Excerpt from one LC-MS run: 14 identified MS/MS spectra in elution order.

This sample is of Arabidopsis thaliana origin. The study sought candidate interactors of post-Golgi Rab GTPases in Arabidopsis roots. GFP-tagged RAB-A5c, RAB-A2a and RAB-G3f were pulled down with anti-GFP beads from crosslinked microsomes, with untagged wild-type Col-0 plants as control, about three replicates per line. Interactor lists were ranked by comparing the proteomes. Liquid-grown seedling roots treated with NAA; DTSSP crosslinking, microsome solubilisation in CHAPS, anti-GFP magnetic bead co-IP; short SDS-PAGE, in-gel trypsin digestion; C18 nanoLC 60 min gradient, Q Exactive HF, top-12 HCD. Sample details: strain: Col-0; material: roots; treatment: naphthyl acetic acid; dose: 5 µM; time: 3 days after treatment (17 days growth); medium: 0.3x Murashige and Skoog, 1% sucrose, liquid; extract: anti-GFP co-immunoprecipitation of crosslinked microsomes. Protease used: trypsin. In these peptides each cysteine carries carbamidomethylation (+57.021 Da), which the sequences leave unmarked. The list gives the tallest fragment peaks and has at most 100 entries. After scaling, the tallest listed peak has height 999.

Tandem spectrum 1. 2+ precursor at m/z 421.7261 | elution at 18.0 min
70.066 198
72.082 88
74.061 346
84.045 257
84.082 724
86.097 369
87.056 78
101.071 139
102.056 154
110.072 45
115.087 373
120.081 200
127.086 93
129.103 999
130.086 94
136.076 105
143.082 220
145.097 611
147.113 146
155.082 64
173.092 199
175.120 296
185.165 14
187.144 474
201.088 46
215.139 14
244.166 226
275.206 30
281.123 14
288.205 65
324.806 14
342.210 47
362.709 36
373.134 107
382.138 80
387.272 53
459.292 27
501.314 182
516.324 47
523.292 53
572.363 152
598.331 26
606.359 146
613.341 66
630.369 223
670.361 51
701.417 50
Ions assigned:
147.11,y1
275.21,y2
523.29,y4
670.36,y5
173.09,b2
129.10,y1-H2O
130.09,y1-NH3
459.29,y4-CH4SO
606.36,y5-CH4SO
155.08,b2-H2O
74.06,a1
145.10,a2
84.08,immonium K-NH3
120.08,immonium F
Call: TAFTM[+15.9949]KK (confidence 95%)
Share of listed intensity explained: 46%; Backbone bonds with an ion: 4 of 6

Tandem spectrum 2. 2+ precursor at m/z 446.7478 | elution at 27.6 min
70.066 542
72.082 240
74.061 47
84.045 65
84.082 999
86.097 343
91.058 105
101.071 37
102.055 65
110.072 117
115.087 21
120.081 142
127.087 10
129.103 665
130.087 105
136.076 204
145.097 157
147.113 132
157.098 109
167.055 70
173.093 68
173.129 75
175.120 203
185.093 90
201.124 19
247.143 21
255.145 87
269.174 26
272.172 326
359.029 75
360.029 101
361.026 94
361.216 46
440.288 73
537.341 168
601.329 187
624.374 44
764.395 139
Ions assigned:
175.12,y1
272.17,y2
601.33,y5
764.40,y6
255.15,y2-NH3
70.07,immonium P
84.05,immonium E-H2O
84.08,immonium K-NH3
86.10,immonium L/I
102.06,immonium E
136.08,immonium Y
Call: KYSIEPR (confidence 95%)
Share of listed intensity explained: 53%; Backbone bonds with an ion: 4 of 6

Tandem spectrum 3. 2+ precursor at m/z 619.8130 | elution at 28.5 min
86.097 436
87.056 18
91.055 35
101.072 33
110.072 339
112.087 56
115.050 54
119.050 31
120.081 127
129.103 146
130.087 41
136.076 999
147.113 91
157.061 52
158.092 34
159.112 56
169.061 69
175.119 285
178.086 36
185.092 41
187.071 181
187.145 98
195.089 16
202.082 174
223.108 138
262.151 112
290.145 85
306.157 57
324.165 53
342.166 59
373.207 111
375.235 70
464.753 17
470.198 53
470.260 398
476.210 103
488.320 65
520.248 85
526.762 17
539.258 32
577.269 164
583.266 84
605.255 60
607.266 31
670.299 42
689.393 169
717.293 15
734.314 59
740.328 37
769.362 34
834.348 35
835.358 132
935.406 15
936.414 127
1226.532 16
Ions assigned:
147.11,y1
373.21,y3
470.26,y4
526.76,y10++
324.17,b3
539.26,b6
670.30,b7
769.36,b8
129.10,y1-H2O
130.09,y1-NH3
306.16,b3-H2O
159.11,a2
110.07,immonium H
Call: SVHGSAMVPPEK (confidence 99%)
Share of listed intensity explained: 24%; Backbone bonds with an ion: 7 of 11

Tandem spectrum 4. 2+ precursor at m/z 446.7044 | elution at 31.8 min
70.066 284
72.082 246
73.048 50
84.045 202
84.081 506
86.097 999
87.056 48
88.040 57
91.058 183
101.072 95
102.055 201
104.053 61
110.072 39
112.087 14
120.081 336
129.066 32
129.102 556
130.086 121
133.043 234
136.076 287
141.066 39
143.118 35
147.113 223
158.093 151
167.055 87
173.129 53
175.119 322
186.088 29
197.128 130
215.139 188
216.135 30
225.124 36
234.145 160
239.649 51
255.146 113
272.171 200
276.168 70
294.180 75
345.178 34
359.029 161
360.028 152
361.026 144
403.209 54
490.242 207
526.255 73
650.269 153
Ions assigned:
175.12,y1
272.17,y2
403.21,y3
490.24,y4
650.27,y5
158.09,y1-NH3
255.15,y2-NH3
225.12,b2-H2O
102.06,a1
215.14,a2
70.07,immonium P
84.05,immonium E-H2O
86.10,immonium L/I
104.05,immonium M
112.09,immonium R-NH3
133.04,immonium C(cam)
Call: ELCSMPR (confidence 98%)
Share of listed intensity explained: 45%; Backbone bonds with an ion: 5 of 6

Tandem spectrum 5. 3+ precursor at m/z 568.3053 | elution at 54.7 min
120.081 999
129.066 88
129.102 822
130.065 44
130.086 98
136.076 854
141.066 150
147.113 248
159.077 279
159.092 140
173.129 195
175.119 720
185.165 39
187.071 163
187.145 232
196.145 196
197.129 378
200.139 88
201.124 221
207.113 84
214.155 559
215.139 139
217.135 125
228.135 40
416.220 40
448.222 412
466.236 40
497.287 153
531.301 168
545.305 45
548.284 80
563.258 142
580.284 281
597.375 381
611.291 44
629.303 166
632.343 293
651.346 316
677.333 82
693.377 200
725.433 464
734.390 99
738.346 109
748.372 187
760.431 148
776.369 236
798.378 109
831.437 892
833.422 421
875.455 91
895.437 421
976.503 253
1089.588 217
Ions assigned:
175.12,y1
632.34,y5
760.43,y6
875.46,y7
976.50,y8
1089.59,y9
545.31,y9++
187.07,b2
651.35,b12++
693.38,y12-NH3++
159.08,a2
Call: GENLTVLTDKTENLR (confidence 99%)
Share of listed intensity explained: 20%; Backbone bonds with an ion: 8 of 14

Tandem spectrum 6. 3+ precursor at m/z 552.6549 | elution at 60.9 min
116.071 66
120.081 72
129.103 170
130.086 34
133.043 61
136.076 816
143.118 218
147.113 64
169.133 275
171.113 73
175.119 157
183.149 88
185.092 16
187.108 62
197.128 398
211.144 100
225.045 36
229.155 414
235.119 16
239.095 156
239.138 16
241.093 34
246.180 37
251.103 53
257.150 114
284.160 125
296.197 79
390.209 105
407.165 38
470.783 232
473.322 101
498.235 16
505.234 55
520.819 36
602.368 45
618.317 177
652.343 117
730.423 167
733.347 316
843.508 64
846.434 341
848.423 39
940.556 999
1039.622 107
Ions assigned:
175.12,y1
473.32,y4
602.37,y5
730.42,y6
843.51,y7
940.56,y8
470.78,y8++
1039.62,y9
171.11,b2
143.12,a2
169.13,int. PV-CO
183.15,int. PL-CO
185.09,int. SP
197.13,int. PV
211.14,int. PL
251.10,int. YS
284.16,int. SPV
296.20,int. PVV
136.08,immonium Y
Call: LGYSPVVPLQEGIKR (confidence 99%)
Share of listed intensity explained: 61%; Backbone bonds with an ion: 8 of 14

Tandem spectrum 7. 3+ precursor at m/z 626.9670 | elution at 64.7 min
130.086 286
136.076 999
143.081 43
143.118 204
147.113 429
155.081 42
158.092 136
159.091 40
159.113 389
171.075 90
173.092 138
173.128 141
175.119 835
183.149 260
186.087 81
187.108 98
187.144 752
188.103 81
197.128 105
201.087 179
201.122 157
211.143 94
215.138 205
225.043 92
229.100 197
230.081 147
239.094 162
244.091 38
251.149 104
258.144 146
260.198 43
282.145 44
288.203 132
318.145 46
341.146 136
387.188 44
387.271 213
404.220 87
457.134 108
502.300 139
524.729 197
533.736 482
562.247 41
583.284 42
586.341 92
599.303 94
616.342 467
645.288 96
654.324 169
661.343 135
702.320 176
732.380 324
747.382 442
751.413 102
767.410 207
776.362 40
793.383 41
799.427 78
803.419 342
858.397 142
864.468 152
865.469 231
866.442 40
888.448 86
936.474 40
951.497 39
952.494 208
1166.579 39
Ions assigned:
175.12,y1
288.20,y2
387.27,y3
502.30,y4
616.34,y5
747.38,y6
158.09,y1-NH3
136.08,immonium Y
Call: YM[+15.9949]LHLNTDQMNDVIR (confidence 98%)
Share of listed intensity explained: 28%; Backbone bonds with an ion: 6 of 14

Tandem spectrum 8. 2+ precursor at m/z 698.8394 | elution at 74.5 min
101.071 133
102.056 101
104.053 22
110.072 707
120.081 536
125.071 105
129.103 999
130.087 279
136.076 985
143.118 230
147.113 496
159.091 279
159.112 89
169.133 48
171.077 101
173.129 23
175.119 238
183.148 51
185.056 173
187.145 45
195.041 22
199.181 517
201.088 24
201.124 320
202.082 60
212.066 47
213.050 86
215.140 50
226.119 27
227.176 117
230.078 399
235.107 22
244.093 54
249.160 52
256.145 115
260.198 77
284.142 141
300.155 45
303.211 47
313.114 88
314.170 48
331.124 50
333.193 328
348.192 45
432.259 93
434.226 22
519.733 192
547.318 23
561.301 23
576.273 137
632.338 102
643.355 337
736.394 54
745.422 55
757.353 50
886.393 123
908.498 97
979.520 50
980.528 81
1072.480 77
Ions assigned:
147.11,y1
333.19,y2
432.26,y3
561.30,y4
632.34,y5
745.42,y6
979.52,y8
230.08,b2
331.12,b3
129.10,y1-H2O
130.09,y1-NH3
212.07,b2-H2O
213.05,b2-NH3
313.11,b3-H2O
202.08,a2
300.16,int. AEV
314.17,int. LAE
348.19,int. AYL
102.06,immonium E
136.08,immonium Y
159.09,immonium W
Call: DNTSAYLAEVWK (confidence 99%)
Share of listed intensity explained: 47%; Backbone bonds with an ion: 9 of 11

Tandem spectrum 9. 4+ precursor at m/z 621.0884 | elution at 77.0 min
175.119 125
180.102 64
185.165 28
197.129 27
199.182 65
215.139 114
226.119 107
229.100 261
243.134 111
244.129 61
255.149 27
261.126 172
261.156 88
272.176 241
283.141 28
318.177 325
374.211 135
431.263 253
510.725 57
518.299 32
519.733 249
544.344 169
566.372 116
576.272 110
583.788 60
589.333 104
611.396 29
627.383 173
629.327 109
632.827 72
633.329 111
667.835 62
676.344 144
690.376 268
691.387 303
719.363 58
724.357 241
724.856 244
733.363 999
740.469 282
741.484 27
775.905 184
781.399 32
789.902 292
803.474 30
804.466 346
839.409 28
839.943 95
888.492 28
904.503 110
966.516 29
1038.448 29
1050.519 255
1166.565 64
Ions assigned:
261.16,y2
318.18,y3
431.26,y4
544.34,y5
691.39,y6
804.47,y7
632.83,b10++
676.34,b11++
733.36,b12++
789.90,b13++
244.13,y2-NH3
627.38,y6-CH4SO
740.47,y7-CH4SO
667.84,b11-NH3++
724.36,b12-H2O++
724.86,b12-NH3++
781.40,b13-NH3++
272.18,a2
215.14,int. EL-CO
243.13,int. EL
261.13,int. IM[+15.9949]
374.21,int. IM[+15.9949]L
633.33,b10++ 13C
Call: WLKELRDHADSNIVIM[+15.9949]LIGNK (confidence 99%)
Share of listed intensity explained: 64%; Backbone bonds with an ion: 10 of 20

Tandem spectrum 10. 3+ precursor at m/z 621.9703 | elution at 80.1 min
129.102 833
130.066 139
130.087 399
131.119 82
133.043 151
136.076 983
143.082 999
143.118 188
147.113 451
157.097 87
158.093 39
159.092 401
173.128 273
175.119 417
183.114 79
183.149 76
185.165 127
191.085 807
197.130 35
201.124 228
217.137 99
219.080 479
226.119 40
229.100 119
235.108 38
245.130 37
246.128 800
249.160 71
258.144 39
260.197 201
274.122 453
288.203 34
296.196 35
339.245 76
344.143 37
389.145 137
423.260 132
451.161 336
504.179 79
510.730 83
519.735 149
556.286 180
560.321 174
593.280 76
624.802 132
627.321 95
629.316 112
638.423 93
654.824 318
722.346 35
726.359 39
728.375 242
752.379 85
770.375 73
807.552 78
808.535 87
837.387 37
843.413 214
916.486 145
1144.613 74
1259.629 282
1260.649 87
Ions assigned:
147.11,y1
260.20,y2
423.26,y3
560.32,y4
916.49,y7
1259.63,y10
219.08,b2
129.10,y1-H2O
130.09,y1-NH3
191.09,a2
344.14,int. LDD
504.18,int. CLDD
133.04,immonium C(cam)
136.08,immonium Y
Call: SMICLDDIDQLHYLK (confidence 99%)
Share of listed intensity explained: 40%; Backbone bonds with an ion: 7 of 14

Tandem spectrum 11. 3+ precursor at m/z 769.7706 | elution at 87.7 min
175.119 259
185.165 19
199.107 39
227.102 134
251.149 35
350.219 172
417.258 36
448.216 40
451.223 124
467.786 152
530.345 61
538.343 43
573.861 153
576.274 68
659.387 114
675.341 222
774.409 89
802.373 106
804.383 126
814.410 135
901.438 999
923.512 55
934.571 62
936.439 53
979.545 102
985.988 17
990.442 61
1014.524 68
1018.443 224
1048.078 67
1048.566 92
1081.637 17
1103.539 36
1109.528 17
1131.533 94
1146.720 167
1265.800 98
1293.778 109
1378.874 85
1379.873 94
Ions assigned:
175.12,y1
448.22,y4
576.27,y5
675.34,y6
804.38,y7
901.44,y8
451.22,y8++
1014.52,y9
979.55,y17++
1048.08,y18++
350.22,b3
538.34,b9++
1146.72,b10
573.86,b10++
1293.78,b11
185.17,a2
199.11,int. PE-CO
227.10,int. PE
251.15,int. LH
Call: VLHLVRPFLAFLPEVQSADR (confidence 99%)
Share of listed intensity explained: 63%; Backbone bonds with an ion: 11 of 19

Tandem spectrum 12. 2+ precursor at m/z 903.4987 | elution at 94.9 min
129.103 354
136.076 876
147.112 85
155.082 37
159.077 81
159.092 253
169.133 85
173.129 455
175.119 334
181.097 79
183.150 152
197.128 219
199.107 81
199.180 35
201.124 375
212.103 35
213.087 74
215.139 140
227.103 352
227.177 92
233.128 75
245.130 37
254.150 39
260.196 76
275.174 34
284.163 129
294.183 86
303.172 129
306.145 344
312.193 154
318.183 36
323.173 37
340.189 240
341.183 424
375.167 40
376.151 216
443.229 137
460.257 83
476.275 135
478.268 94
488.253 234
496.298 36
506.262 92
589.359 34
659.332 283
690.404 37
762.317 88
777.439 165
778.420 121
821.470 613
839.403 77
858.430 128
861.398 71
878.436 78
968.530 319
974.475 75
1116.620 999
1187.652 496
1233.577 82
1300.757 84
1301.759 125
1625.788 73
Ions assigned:
147.11,y1
260.20,y2
476.28,y4
589.36,y5
690.40,y6
777.44,y7
1116.62,y10
1187.65,y11
1300.76,y12
201.12,b2
506.26,b5
129.10,y1-H2O
284.16,b3-H2O
341.18,b4-H2O
488.25,b5-H2O
173.13,a2
478.27,a5
306.15,int. TGF
318.18,int. GFI
340.19,int. PEI
1301.76,y12 13C
Call: SLTGFIAPEISTLSELK (confidence 99%)
Share of listed intensity explained: 45%; Backbone bonds with an ion: 10 of 16

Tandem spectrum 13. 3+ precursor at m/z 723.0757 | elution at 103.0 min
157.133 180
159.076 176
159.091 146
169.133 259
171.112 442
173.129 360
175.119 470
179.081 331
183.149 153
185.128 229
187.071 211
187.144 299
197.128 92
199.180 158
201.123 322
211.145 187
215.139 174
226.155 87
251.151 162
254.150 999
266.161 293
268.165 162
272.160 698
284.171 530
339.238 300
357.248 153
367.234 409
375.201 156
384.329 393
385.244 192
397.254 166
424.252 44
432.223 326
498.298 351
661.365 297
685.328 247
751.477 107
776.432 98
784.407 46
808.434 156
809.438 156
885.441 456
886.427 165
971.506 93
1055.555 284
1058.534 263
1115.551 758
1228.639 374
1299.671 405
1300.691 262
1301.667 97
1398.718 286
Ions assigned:
284.17,y2
397.25,y3
498.30,y4
661.37,y5
808.43,y6
1058.53,y8
1115.55,y9
1228.64,y10
1299.67,y11
171.11,b2
272.16,b3
385.24,b4
266.16,y2-H2O
254.15,b3-H2O
367.23,b4-H2O
751.48,b8-H2O
357.25,a4
157.13,int. IA-CO
159.08,int. GT
173.13,int. TV-CO
185.13,int. IA
187.14,int. TL-CO
197.13,int. TL-H2O
201.12,int. TV
215.14,int. TL
251.15,int. LH
809.44,y6 13C
Call: IGTLIATVVALGSYFYTLHK (confidence 99%)
Share of listed intensity explained: 62%; Backbone bonds with an ion: 12 of 19

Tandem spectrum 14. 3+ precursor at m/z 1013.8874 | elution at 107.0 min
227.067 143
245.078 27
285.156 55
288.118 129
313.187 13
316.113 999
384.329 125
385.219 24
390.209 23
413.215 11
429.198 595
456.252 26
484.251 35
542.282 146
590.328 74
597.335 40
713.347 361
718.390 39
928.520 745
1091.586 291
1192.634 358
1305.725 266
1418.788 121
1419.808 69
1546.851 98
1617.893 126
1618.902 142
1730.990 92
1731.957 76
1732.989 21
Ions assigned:
390.21,y3
590.33,y5
718.39,y6
928.52,y8
1091.59,y9
1192.63,y10
1305.73,y11
1418.79,y12
1546.85,y13
1617.89,y14
1730.99,y15
245.08,b2
316.11,b3
429.20,b4
542.28,b5
713.35,b7
456.25,y8-NH3++
227.07,b2-H2O
288.12,a3
285.16,int. ING
313.19,int. IAQ
1618.90,y14 13C
Call: [+42.0106]-SDALINGLAGAGGGIIAQLLTYPLQTVNTR (confidence 99%)
Share of listed intensity explained: 92%; Backbone bonds with an ion: 16 of 29